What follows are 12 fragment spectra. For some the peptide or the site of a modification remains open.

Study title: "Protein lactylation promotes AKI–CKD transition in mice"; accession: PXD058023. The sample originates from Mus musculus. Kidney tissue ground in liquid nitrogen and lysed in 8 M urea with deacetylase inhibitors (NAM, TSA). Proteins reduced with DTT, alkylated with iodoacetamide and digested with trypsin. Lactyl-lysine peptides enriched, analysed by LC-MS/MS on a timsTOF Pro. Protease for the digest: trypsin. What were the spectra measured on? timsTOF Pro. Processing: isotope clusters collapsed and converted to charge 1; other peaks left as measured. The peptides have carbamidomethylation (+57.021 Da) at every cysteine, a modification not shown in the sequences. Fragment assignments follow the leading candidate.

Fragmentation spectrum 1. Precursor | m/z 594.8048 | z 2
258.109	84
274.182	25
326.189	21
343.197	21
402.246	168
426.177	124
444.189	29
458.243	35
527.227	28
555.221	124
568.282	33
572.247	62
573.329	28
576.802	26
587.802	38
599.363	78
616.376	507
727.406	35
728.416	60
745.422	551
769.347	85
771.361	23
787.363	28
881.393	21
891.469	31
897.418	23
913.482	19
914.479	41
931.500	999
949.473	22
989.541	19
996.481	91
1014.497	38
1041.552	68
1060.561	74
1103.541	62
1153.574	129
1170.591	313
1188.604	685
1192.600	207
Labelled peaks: 931.500 = y6 | 1188.604 = precursor | 745.422 = y5 | 616.376 = y4 | 402.246 = y3 | 426.177 = b3-H2O | 555.221 = b4-H2O | 996.481 = b7-H2O | 769.347 = b5-H2O | 258.109 = b2 | 1041.552 = y7-H2O | 914.479 = y6-NH3 | 1014.497 = b7 | 727.406 = y5-H2O | 444.189 = b3 | 787.363 = b5 | 897.418 = b6-H2O | 343.197 = K[hydroxyisobutyryl]Q internal | 913.482 = y6-H2O
Interpretation: EQWEK[hydroxyisobutyryl]QVR
Confidence: 90%

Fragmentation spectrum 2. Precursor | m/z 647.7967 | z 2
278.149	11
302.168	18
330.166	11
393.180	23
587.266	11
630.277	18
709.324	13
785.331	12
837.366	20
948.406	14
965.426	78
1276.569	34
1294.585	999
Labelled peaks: 1294.585 = precursor | 965.426 = y8 | 393.180 = y3 | 837.366 = y7 | 302.168 = a2 | 948.406 = y8-NH3 | 785.331 = b6-H2O | 330.166 = b2 | 587.266 = b4
Interpretation: K[Lactyl]EQESEVDMK
Confidence: 90%

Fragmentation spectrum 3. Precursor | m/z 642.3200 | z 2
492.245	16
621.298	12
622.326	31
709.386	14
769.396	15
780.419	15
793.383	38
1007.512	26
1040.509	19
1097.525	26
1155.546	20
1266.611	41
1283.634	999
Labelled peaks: 1283.634 = precursor | 1097.525 = y9 | 1040.509 = y8 | 780.419 = y6 | 709.386 = y5
Interpretation: SVGEMASNK[hydroxyisobutyryl]FK
Confidence: 30%
Lower-ranked matches: SVGEMASNKFK[hydroxyisobutyryl] - 5%
Positional isomers that this scan does not fully resolve.

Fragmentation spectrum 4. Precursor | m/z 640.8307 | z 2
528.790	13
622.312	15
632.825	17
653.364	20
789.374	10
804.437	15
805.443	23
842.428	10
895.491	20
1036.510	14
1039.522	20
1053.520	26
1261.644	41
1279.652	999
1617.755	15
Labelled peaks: 1053.520 = y8 | 1036.510 = y8-NH3
Interpretation: NLAEYVK[hydroxyisobutyryl]DSR
Confidence: 30%

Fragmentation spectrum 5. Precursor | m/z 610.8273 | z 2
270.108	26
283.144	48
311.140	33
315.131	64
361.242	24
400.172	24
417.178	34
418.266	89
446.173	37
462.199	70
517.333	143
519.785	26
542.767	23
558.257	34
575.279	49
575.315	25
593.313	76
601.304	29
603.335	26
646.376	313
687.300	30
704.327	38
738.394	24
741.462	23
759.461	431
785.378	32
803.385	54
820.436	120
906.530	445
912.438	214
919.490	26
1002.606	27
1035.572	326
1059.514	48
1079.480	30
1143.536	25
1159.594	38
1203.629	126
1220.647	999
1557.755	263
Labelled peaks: 1220.647 = precursor | 906.530 = y7 | 759.461 = y6 | 1035.572 = y8 | 646.376 = y5 | 517.333 = y4 | 418.266 = y3 | 462.199 = b4 | 315.131 = b3 | 803.385 = b7 | 575.279 = b5 | 704.327 = b6 | 558.257 = b5-NH3 | 785.378 = b7-H2O | 687.300 = b6-NH3 | 575.315 = y9(2+) | 361.242 = y2 | 741.462 = y6-H2O
Interpretation: ANEFLEVGK[hydroxyisobutyryl]K
Confidence: 85%
Lower-ranked matches: ANEFLEVGKK[hydroxyisobutyryl] - 5%
Positional isomers that this scan does not fully resolve.

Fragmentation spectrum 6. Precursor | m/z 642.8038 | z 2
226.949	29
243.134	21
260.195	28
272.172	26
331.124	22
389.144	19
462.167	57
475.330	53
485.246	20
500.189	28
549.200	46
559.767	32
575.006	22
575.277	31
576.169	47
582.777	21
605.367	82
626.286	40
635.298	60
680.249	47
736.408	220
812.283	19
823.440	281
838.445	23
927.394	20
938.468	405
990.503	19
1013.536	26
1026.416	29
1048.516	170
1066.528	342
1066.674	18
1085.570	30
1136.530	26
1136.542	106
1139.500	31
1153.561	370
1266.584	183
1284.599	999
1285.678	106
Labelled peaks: 1284.599 = precursor | 938.468 = y7 | 1153.561 = y9 | 1066.528 = y8 | 823.440 = y6 | 736.408 = y5 | 1048.516 = y8-H2O | 605.367 = y4 | 462.167 = b4 | 680.249 = b6 | 549.200 = b5 | 260.195 = y2 | 1136.530 = y9-NH3 | 331.124 = SQD internal
Interpretation: MSQDSMMK[hydroxyisobutyryl]LK
Confidence: 85%

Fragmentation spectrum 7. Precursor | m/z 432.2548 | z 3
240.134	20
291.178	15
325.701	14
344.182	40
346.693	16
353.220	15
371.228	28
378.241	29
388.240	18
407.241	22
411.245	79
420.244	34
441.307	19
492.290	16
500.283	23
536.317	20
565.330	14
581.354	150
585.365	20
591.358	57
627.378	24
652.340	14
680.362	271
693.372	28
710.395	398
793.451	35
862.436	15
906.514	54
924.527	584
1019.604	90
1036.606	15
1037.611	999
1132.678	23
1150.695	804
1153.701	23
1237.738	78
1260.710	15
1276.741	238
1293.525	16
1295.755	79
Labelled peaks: 1037.611 = y8 | 1150.695 = y9 | 924.527 = y7 | 710.395 = y6 | 581.354 = y5 | 1019.604 = y8-H2O | 411.245 = y3 | 1237.738 = y10 | 906.514 = y7-H2O | 344.182 = K[hydroxyisobutyryl]E internal | 371.228 = b4 | 693.372 = y6-NH3 | 1132.678 = y9-H2O | 407.241 = GIHV internal | 585.365 = b5 | 240.134 = b3-H2O | 441.307 = LLK[hydroxyisobutyryl] internal | 346.693 = y6-H2O(2+) | 291.178 = y5(2+) | 353.220 = b4-H2O
Interpretation: GSLLK[hydroxyisobutyryl]EGIHVR
Confidence: 90%

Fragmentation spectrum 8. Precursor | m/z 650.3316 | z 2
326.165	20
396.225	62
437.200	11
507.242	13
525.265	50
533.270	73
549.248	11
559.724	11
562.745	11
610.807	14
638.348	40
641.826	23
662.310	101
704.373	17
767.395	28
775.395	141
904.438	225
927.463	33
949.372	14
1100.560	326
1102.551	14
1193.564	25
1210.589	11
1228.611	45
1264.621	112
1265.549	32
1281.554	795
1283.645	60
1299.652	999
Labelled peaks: 1299.652 = precursor | 1100.560 = y9 | 775.395 = b7 | 533.270 = b5 | 525.265 = y4 | 767.395 = y6
Interpretation: QALGYLEQSYK
Confidence: 20%
Lower-ranked matches: K[hydroxyisobutyryl]IFEYETQR - 10%
The evidence is split between these peptides.

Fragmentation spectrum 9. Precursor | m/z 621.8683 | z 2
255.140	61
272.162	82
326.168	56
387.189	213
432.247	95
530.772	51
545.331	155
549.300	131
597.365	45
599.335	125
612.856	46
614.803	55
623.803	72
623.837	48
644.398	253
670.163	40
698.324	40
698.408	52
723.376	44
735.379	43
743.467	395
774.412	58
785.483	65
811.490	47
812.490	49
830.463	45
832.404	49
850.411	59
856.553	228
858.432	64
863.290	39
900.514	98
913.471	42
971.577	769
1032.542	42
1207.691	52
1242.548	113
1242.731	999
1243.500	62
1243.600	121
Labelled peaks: 1242.731 = precursor | 971.577 = y9 | 743.467 = y7 | 644.398 = y6 | 856.553 = y8 | 387.189 = b3 | 545.331 = y5 | 599.335 = b5 | 432.247 = y4 | 272.162 = b2 | 698.408 = b6 | 812.490 = b7 iso1 | 811.490 = b7 | 612.856 = precursor-H2O(2+)
Interpretation: GK[hydroxyisobutyryl]DIVVLGVEK
Confidence: 90%

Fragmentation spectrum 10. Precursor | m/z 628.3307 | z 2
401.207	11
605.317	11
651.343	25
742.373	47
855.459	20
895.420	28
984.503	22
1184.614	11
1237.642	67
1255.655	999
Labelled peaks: 1255.655 = precursor | 742.373 = y5 | 895.420 = b8 | 651.343 = b6 | 984.503 = y7 | 855.459 = y6 | 1184.614 = y9 | 605.317 = y4 | 401.207 = b4
Interpretation: ATVELHEDK[hydroxyisobutyryl]K
Confidence: 40%

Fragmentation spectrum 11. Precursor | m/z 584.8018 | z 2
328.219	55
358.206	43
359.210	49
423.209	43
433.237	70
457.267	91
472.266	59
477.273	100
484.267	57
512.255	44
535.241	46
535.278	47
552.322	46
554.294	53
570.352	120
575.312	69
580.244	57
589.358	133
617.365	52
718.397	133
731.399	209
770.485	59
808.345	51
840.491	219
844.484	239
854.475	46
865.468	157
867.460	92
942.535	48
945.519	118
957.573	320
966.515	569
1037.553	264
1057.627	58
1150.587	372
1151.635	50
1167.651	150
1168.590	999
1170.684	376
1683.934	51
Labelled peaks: 1168.590 = precursor | 966.515 = y7 | 1037.553 = y8 | 865.468 = y6 | 589.358 = y4 | 718.397 = y5 | 433.237 = y6(2+) | 580.244 = b5
Interpretation: MATFEIDK[hydroxyisobutyryl]K
Confidence: 70%
Lower-ranked matches: MATFEIDKK[hydroxyisobutyryl] - 20%
Positional isomers that this scan does not fully resolve.

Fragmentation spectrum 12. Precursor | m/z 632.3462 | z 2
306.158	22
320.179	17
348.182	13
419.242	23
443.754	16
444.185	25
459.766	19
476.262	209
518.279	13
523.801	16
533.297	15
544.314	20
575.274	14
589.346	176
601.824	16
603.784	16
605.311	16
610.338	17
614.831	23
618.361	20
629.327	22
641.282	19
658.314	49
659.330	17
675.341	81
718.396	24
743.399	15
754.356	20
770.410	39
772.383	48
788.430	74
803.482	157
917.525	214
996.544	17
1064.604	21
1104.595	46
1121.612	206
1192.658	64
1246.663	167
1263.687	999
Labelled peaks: 1263.687 = precursor | 917.525 = y7 | 476.262 = y4 | 1121.612 = y9 | 589.346 = y5 | 803.482 = y6 | 675.341 = b6 | 788.430 = b7 | 1192.658 = y10 | 658.314 = b6-NH3 | 1104.595 = y9-NH3 | 770.410 = b7-H2O | 444.185 = b5-NH3 | 419.242 = y3 | 306.158 = y2 | 1064.604 = y8
Interpretation: AAGFNK[hydroxyisobutyryl]LGLMR
Confidence: 90%